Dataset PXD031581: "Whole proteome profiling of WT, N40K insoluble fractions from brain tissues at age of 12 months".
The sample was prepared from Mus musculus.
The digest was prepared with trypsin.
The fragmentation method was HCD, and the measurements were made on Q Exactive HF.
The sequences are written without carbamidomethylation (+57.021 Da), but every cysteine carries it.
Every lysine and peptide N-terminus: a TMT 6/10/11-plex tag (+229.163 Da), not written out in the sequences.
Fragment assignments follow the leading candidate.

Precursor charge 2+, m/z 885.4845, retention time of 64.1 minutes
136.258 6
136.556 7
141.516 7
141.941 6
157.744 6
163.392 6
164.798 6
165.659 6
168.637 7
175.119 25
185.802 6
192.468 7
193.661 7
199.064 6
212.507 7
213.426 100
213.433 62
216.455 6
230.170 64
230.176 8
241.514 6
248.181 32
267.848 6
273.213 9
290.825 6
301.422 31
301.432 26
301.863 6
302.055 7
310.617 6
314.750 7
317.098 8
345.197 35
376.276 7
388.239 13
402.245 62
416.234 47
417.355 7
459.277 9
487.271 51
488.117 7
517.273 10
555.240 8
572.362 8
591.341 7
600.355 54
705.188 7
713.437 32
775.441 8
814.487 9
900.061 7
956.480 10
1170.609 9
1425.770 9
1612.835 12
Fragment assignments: 230.17 (intact tag), 402.25 (y4), 600.36 (b4), 487.27 (b3), 416.23 (b2), 345.20 (b1), 713.44 (b5), 175.12 (y1), 388.24 (a2), 956.48 (y9), 517.27 (y5), 1170.61 (y11), 459.28 (a3), 1425.77 (y14), 814.49 (b6), 555.24 (internal PVNED), 572.36 (a4)
Candidate peptides: {"DAALLTPVNEDLGGR": 0.99}
Modifications: only the fixed ones | Chemical formula: C73[13C]4H129N20[15N]O26 | Calculated monoisotopic mass: 1768.9522 Da | Share of listed intensity explained: 49% | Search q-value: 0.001 | Precursor neutral mass: 1768.954 Da